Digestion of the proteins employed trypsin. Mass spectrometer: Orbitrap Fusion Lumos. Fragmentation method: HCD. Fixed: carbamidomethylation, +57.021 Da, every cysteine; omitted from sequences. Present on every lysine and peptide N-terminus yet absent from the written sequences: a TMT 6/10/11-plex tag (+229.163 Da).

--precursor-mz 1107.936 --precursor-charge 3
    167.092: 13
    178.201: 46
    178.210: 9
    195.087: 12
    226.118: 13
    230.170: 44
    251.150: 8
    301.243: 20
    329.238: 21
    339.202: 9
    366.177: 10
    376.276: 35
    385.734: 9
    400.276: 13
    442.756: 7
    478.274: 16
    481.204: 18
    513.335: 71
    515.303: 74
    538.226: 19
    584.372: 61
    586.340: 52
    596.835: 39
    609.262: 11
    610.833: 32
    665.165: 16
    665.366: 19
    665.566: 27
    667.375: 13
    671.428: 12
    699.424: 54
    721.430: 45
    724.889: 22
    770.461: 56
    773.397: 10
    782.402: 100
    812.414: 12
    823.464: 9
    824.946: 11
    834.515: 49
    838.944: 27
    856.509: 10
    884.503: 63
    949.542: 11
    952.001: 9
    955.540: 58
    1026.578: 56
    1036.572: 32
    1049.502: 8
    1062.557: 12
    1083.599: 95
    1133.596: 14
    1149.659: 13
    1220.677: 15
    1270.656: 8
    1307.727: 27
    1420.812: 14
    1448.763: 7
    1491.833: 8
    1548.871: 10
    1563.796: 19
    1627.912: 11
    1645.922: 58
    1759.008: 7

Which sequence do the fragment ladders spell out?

For the precursor at m/z 1107.936 in charge state 3+, the neutral mass is 3320.786 Da.

y series, read from the C-terminus, starting from water plus a proton (19.018):
y1 376.276: +357.258 = K(+229.16)
y2 513.335: +137.059 = H
y3 584.372: +71.037 = A
y4 721.430: +137.058 = H
y5 834.515: +113.085 = L/I
y6 949.542: +115.027 = D
y7 1036.572: +87.030 = S
y8 1149.659: +113.087 = L/I
y10 1307.727: +158.068 = a gap that could be A + S, or G + T
y11 1420.812: +113.085 = L/I
y? 1548.871: +128.059 = a gap that could be Q, or A + G
y? 1645.922: +97.051 = P
y? 1759.008: +113.086 = L/I
Between the last y ion and the whole peptide (MH+): 1562.79 = a gap, left open

b ions, from the N-terminus, starting at a proton (1.007):
b1 329.238: +328.231 = V with the terminal +229.16
b2 400.276: +71.038 = A
b3 515.303: +115.027 = D
b4 586.340: +71.037 = A
b5 699.424: +113.084 = L/I
b6 770.461: +71.037 = A
b7 884.503: +114.042 = N
b8 955.540: +71.037 = A
b9 1026.578: +71.038 = A
b10 1083.599: +57.021 = G
b? 1448.763: +365.164 = a gap, left open
b? 1563.796: +115.033 = D

Reading, N- to C-terminus: VADALANAAG<365.164>DLP<128.059>L<158.068>LSDLHAHK (unresolved stretches are given as masses). Each L may be isoleucine.

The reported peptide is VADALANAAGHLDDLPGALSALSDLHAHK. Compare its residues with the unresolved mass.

365.164 = HLD (calculated 365.170)
128.059 = GA (calculated 128.059)
158.068 = SA (calculated 158.069)
The whole peptide comes to 3320.788 Da, against 3320.786 measured.

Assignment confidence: 0.99
Peak annotations:
int GH-CO	167.092
int GH	195.087
int PGA	226.118
whole tag	230.170
int HL	251.150
a1	301.243
b1	329.238
int LPGA	339.202
int HLD	366.177
y1	376.276
b2	400.276
int HLDD	481.204
y2	513.335
b3	515.303
y3	584.372
b4	586.340
b11²⁺	610.833
b12²⁺	667.375
a5	671.428
b5	699.424
y4	721.430
b13²⁺	724.889
b6	770.461
b14-H2O²⁺	773.397
b14²⁺	782.402
y14²⁺	823.464
y5	834.515
b15²⁺	838.944
a7	856.509
b7	884.503
y6	949.542
b8	955.540
b9	1026.578
y7	1036.572
b10	1083.599
y8	1149.659
y10	1307.727
y11	1420.812
b13	1448.763
y13	1548.871
b14	1563.796
y14-H2O	1627.912
y14	1645.922
y15	1759.008